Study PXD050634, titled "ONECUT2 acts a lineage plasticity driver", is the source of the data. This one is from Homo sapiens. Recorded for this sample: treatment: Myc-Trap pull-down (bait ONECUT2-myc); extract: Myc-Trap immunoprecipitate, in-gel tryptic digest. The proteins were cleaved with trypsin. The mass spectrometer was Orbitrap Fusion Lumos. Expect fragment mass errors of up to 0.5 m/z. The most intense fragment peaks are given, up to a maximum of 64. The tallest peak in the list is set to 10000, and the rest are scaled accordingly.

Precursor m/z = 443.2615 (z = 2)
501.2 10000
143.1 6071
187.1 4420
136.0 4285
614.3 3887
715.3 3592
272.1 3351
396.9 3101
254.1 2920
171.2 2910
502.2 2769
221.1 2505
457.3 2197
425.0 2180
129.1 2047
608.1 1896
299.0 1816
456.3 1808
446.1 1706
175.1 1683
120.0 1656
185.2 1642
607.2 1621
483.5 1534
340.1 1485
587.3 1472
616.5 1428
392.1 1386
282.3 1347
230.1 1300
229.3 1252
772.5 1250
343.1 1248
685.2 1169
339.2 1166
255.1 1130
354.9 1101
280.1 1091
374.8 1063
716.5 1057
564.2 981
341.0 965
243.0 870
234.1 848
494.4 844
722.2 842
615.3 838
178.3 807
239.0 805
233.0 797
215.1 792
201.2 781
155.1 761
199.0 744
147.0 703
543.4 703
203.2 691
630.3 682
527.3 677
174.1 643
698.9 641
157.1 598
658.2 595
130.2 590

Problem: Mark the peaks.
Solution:
501.2: y5
143.1: a2
614.3: y6
715.3: y7
272.1: y2 or b3
254.1: b3-H2O or y2-H2O
171.2: b2
502.2: y5 iso1
175.1: y1
343.1: y3
716.5: y7 iso1
615.3: y6 iso1
543.4: b6
157.1: y1-H2O

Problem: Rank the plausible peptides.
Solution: GLTLGTAPR
Confidence: 95%

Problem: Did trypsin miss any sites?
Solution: There are none.

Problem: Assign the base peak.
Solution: mz=501.2; ion=y5; description=the last 5 residues (GTAPR), charge 1+